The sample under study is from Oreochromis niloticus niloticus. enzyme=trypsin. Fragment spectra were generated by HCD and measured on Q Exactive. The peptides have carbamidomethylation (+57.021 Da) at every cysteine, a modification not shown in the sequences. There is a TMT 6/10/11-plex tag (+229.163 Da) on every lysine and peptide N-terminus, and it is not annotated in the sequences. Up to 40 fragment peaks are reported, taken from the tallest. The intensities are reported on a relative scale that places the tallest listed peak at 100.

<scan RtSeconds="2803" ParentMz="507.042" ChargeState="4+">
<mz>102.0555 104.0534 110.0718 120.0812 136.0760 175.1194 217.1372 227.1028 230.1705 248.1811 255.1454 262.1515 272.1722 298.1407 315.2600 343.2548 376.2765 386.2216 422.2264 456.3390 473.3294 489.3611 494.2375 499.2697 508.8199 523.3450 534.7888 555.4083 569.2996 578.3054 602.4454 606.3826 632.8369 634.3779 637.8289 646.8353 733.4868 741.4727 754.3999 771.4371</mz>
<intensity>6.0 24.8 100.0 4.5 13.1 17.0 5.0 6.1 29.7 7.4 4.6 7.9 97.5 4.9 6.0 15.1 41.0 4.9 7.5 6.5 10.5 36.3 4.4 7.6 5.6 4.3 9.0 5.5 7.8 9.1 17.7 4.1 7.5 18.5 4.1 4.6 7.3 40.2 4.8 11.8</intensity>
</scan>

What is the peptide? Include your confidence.
LYQHPEASHMLLK
Assignment confidence: near certain
Also possible: none

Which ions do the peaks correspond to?
102.06 [immonium E], 104.05 [immonium M], 110.07 [immonium H], 136.08 [immonium Y], 227.10 [internal PE], 230.17 [cleaved tag], 298.14 [internal PEA], 315.26 [a(1)], 343.25 [b(1)], 376.28 [y(1)], 386.22 [b(4)++], 489.36 [y(2)], 499.27 [b(6)++], 534.79 [b(7)++], 569.30 [b(8)-H2O++], 578.31 [b(8)++], 602.45 [y(3)], 606.38 [a(3)], 634.38 [b(3)], 637.83 [b(9)-H2O++], 646.84 [b(9)++], 733.49 [y(4)], 771.44 [b(4)]

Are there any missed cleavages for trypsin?
Zero.

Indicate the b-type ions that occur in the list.
b1, b3, b4, b6, b7, b8 and b9.